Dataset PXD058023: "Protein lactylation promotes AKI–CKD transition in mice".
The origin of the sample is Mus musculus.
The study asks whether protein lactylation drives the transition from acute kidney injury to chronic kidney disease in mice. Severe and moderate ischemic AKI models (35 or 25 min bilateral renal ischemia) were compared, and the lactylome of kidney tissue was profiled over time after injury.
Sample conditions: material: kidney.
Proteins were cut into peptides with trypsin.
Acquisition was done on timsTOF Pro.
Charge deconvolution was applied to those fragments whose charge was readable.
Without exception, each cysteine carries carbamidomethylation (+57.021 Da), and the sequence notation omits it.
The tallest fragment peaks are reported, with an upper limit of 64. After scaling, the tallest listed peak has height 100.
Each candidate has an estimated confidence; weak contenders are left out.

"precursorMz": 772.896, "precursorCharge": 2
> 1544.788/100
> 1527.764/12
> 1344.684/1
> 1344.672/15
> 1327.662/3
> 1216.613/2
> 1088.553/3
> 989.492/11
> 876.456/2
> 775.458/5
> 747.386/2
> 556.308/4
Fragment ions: {"y5": 747.386, "y7 +NQ": 989.492, "y8 +V": 1088.553, "y9 +Q": 1216.613, "y10 +Q": 1344.672, "b5": 556.308, "precursor": 1544.788}
ID: TVQQVNQEK[hydroxyisobutyryl]QEK (prob. 40%) or none of these (prob. 60%)
Measured neutral mass: 1543.777 Da